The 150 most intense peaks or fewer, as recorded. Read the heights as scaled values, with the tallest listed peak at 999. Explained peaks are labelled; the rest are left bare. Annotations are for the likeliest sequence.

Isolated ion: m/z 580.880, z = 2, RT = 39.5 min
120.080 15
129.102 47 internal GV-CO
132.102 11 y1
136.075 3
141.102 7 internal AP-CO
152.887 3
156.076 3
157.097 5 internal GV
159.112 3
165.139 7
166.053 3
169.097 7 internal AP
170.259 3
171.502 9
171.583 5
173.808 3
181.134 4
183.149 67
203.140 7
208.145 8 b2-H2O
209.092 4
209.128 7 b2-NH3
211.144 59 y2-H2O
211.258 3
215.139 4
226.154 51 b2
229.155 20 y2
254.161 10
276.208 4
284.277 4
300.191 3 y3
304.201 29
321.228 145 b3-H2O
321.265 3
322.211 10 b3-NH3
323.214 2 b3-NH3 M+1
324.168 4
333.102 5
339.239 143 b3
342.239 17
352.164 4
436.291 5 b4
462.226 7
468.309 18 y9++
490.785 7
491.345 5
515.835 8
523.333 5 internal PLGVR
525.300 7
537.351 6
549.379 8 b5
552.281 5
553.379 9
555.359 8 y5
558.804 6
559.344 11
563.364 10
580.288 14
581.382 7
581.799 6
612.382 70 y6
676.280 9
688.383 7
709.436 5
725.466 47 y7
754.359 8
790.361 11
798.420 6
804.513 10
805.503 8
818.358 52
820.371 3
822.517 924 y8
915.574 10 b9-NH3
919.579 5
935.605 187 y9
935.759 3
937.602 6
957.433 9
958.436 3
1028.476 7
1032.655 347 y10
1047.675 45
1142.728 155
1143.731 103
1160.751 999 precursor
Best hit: KPLPLGVRAPL
How sure: near certain, 99%
Modified residues: none; Elemental formula: C55H97N15O12; Bond coverage: 9 of 10; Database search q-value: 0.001; Neutral mass: 1159.745 Da

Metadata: Organism: Homo sapiens. Recorded for this sample: strain: C1R.B*07:02; material: B-lymphoblastoid cells; genotype: transfected with HLA-B*07:02; treatment: uninfected; extract: HLA class I peptides immunopurified with W6/32 antibody; fraction: pool 1. No protease step here; the peptides were measured undigested. Mass spectrometer used: Q Exactive.